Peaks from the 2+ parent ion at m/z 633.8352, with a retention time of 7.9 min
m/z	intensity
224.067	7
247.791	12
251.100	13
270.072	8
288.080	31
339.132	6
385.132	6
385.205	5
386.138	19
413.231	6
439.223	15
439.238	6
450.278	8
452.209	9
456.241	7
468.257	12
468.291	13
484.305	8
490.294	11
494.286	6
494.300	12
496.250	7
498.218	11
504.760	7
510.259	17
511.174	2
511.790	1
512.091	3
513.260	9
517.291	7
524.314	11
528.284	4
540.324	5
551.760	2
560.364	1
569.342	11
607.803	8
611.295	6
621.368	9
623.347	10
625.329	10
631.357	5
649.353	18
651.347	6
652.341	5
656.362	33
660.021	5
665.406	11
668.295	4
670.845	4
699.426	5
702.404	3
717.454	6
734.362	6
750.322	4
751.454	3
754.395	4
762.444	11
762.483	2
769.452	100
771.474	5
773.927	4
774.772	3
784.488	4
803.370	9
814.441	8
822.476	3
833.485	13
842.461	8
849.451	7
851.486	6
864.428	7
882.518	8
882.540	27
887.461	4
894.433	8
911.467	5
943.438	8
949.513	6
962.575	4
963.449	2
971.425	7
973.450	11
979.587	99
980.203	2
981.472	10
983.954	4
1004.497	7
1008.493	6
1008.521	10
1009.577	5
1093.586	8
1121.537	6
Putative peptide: (cam)-DDPIISTHLAK
Chance of being right: 55%
Could also be: DD(cam)PIISTHLAK (10%); D(cam)DPIISTHLAK (10%); anything else (25%)
Localization is not certain.
Peak assignments (first sequence):
  270.07 b2-H2O
  288.08 b2
  385.13 b3
  450.28 y4-H2O
  468.29 y4
  490.29 y9²⁺
  498.22 b4
  569.34 y5
  611.30 b5
  625.33 precursor-NH3²⁺
  656.36 y6
  751.45 y7-H2O
  769.45 y7
  882.54 y8
  962.58 y9-NH3
  979.59 y9

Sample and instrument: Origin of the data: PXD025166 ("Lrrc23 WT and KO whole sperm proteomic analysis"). Derived from Mus musculus. Sample details: material: sperm; genotype: wild type; extract: urea lysate, trypsin digest. Protein cleavage by trypsin. The data come from timsTOF Pro.